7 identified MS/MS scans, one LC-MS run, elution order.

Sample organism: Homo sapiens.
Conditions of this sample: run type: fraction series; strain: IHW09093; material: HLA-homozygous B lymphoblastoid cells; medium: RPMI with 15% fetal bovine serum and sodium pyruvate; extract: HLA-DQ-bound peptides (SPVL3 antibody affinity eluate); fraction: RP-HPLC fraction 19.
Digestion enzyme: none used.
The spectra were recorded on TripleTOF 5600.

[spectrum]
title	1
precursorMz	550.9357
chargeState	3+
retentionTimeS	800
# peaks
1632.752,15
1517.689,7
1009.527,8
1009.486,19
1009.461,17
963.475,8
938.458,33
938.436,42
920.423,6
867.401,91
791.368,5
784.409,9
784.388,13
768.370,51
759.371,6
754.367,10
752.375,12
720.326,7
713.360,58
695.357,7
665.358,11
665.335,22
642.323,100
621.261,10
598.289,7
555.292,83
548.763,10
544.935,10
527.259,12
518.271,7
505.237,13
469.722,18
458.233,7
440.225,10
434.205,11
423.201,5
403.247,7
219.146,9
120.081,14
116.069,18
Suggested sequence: FVRFDSDAASPRGEP [0.99]
Mass error: +3.3 ppm
Cleavages seen: 9 of 14
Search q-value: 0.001
Protein: HLA class I histocompatibility antigen, C alpha chain (HLA-C, P10321)
Assignments:
- y1, 116.069
- y4, 458.233
- y5, 555.292
- y6, 642.323
- y7, 713.360
- y8, 784.388
- b3, 403.247
- b5, 665.335
- b6, 752.375
- b7, 867.401
- b7++, 434.205
- b8, 938.436
- b8++, 469.722
- b9, 1009.486
- b9++, 505.237
- b10++, 548.763
- b14++, 768.370
- y4-H2O, 440.225
- y7-H2O, 695.357
- b8-H2O, 920.423
- b14-H2O, 1517.689
- b14-H2O++, 759.371
- a2, 219.146
- p-H2O+++, 544.935
- VRFD internal, 518.271
- Imm-F, 120.081

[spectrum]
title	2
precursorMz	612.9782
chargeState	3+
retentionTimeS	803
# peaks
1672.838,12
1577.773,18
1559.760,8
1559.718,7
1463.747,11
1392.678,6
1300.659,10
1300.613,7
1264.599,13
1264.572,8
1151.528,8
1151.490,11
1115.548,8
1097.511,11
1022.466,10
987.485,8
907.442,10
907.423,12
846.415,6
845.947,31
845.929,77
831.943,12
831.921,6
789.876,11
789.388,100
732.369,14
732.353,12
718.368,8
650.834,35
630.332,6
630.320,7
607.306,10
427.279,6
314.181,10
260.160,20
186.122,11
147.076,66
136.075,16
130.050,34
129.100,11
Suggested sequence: GKQLEDGRTLSDYNIQ [0.90]
Mass error: +6.2 ppm
Cleavages seen: 7 of 15
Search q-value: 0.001
Assignments:
- y1, 147.076
- y2, 260.160
- b2, 186.122
- b3, 314.181
- b4, 427.279
- b12, 1300.659
- b12++, 650.834
- b13, 1463.747
- b13++, 732.353
- b14, 1577.773
- b14++, 789.388
- b15++, 845.929
- y1-NH3, 130.050
- y11-NH3, 1264.572
- y12-H2O, 1392.678
- b14-H2O, 1559.760
- b15-H2O, 1672.838
- p-NH3+++, 607.306
- Imm-Y, 136.075

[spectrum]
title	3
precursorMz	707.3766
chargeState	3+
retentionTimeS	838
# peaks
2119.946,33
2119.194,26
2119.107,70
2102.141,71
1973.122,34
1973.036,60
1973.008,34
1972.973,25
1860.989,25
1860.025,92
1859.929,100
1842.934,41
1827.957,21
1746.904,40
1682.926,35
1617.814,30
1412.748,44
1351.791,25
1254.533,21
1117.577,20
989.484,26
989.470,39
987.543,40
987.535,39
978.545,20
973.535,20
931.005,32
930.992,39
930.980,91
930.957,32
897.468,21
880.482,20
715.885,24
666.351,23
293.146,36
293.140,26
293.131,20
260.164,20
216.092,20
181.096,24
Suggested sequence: YQQQGRLDKLTVTSQNLQ [0.90]
Mass error: +2.7 ppm
Cleavages seen: 7 of 17
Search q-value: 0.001
Protein: HLA class II histocompatibility antigen gamma chain (CD74, P04233)
Assignments:
- y2, 260.164
- b8, 989.484
- b9, 1117.577
- b11++, 666.351
- b12++, 715.885
- b15, 1746.904
- b16, 1860.989
- b16++, 930.980
- b17++, 987.535
- y15-H2O, 1682.926
- b12-H2O, 1412.748
- b16-H2O, 1842.934
- b17-H2O++, 978.545

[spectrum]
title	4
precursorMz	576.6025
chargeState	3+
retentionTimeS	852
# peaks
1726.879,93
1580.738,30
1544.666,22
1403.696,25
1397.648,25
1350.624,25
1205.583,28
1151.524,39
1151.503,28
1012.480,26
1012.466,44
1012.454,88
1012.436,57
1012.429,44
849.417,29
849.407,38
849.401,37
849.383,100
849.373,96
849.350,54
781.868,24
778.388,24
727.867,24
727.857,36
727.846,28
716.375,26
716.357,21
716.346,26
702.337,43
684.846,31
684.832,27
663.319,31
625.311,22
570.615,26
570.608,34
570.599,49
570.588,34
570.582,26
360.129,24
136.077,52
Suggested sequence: DGTGGKSIYGERFPDE [0.99]
Mass error: +3.4 ppm
Cleavages seen: 8 of 15
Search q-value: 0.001
Protein: Peptidyl-prolyl cis-trans isomerase B (PPIB, P23284)
Assignments:
- y5, 663.319
- y7, 849.373
- y8, 1012.436
- y12, 1397.648
- y13++, 727.846
- y14++, 778.388
- b8, 716.357
- b13++, 684.832
- b15, 1580.738
- b13-H2O, 1350.624
- b15-H2O++, 781.868
- p-H2O+++, 570.599
- Imm-Y, 136.077

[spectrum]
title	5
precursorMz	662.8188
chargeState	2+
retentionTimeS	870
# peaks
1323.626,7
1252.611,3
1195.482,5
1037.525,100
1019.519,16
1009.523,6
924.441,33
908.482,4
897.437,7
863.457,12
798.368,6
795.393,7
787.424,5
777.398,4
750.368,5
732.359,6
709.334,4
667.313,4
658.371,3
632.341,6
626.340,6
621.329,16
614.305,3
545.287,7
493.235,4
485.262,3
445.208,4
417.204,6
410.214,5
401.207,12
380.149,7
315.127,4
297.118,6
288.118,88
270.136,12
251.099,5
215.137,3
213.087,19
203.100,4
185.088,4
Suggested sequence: SSLEKSYELPDG [0.98]
Mass error: +2.7 ppm
Cleavages seen: 6 of 11
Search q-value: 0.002
Assignments:
- y3, 288.118
- y4, 401.207
- b4, 417.204
- b5, 545.287
- b6, 632.341
- b7, 795.393
- b8, 924.441
- b9, 1037.525
- b6-H2O, 614.305
- b7-H2O, 777.398
- b9-H2O, 1019.519
- a9, 1009.523
- PD internal, 213.087
- SYE internal, 380.149
- SYEL internal, 493.235

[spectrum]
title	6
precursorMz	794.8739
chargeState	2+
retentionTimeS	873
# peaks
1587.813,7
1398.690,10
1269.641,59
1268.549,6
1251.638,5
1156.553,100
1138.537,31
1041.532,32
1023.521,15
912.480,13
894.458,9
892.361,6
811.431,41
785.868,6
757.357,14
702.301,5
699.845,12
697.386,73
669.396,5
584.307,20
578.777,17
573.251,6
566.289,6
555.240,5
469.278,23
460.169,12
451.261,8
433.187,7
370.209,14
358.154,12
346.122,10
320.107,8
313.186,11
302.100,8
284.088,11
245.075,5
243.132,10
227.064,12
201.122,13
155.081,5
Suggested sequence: GPSKVDINTEDLEDG [0.99]
Mass error: +4.3 ppm
Cleavages seen: 12 of 14
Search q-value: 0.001
Protein: Filamin-A (FLNA, P21333)
Assignments:
- y3, 320.107
- y4, 433.187
- y8, 892.361
- b2, 155.081
- b4, 370.209
- b5, 469.278
- b6, 584.307
- b7, 697.386
- b8, 811.431
- b9, 912.480
- b10, 1041.532
- b11, 1156.553
- b11++, 578.777
- b12, 1269.641
- b13, 1398.690
- b13++, 699.845
- b14++, 757.357
- y3-H2O, 302.100
- b5-H2O, 451.261
- b6-H2O, 566.289
- b9-H2O, 894.458
- b10-H2O, 1023.521
- b11-H2O, 1138.537
- b12-H2O, 1251.638
- a7, 669.396
- p-H2O++, 785.868
- ED-H2O internal, 227.064
- LE internal, 243.132
- ED internal, 245.075
- PSK internal, 313.186
- TED internal, 346.122
- NTED internal, 460.169

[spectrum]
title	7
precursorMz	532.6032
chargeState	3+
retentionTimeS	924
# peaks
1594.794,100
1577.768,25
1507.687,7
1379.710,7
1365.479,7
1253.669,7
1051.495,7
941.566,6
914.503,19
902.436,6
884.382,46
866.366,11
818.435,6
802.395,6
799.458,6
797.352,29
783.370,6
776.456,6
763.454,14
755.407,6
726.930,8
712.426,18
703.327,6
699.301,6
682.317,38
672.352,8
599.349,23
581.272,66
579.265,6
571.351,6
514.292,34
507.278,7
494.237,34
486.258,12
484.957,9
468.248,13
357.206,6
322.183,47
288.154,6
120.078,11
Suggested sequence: LEKDIISDTSGDFR [0.99]
Mass error: +2.4 ppm
Cleavages seen: 8 of 13
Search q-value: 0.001
Assignments:
- y2, 322.183
- y4, 494.237
- y5, 581.272
- y6, 682.317
- y7, 797.352
- y8, 884.382
- b4, 486.258
- b5, 599.349
- b6, 712.426
- b7, 799.458
- b8, 914.503
- y8-H2O, 866.366
- b4-H2O, 468.248
- a5, 571.351
- Imm-F, 120.078